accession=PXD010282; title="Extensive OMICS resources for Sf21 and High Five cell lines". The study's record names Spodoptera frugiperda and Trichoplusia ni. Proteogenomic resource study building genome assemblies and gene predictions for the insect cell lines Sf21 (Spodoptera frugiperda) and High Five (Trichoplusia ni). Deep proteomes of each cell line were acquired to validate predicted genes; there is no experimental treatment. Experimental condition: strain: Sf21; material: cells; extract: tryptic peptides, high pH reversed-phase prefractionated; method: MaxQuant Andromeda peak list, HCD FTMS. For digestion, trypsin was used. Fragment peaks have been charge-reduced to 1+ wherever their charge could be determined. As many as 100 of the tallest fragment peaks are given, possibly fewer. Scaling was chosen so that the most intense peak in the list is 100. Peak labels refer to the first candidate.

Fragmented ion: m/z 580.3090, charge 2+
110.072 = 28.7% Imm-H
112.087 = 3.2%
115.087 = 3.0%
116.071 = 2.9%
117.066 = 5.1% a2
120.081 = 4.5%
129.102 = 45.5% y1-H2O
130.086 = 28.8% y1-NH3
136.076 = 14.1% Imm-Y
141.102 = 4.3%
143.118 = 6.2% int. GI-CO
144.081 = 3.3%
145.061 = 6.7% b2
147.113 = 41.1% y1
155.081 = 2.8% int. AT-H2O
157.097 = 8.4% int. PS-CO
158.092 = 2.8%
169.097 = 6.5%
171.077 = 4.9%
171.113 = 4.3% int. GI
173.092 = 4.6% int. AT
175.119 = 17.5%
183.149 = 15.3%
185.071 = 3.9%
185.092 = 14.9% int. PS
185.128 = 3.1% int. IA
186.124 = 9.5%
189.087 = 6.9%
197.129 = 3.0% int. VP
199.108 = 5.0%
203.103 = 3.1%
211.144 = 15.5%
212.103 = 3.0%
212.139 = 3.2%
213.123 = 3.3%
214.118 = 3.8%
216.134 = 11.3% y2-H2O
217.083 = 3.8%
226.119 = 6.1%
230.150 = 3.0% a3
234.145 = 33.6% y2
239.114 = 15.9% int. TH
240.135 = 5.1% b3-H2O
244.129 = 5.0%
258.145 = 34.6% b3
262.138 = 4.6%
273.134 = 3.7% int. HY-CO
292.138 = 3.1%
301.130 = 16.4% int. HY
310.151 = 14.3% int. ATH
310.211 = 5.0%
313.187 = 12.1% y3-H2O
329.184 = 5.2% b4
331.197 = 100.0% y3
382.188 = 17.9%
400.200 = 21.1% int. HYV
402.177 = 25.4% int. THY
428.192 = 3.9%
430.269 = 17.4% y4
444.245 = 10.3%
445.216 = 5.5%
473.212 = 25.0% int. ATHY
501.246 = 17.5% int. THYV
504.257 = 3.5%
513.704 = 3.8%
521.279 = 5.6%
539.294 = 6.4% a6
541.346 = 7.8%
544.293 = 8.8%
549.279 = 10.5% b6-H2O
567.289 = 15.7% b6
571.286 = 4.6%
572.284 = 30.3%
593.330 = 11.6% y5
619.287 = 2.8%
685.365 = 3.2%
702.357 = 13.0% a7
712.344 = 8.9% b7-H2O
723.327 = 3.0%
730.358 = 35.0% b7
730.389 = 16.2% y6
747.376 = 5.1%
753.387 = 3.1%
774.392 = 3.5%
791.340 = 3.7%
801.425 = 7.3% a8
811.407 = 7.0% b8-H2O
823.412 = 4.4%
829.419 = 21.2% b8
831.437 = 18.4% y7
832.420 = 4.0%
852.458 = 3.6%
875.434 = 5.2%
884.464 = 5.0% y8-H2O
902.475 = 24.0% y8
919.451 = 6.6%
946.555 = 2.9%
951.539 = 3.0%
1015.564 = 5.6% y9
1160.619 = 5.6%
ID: SGIATHYVPSK, probability 99%
Modifications: none
Theoretical neutral mass: 1158.6033 Da
Mass error: +0.1 ppm
Cleavages seen: 9 of 10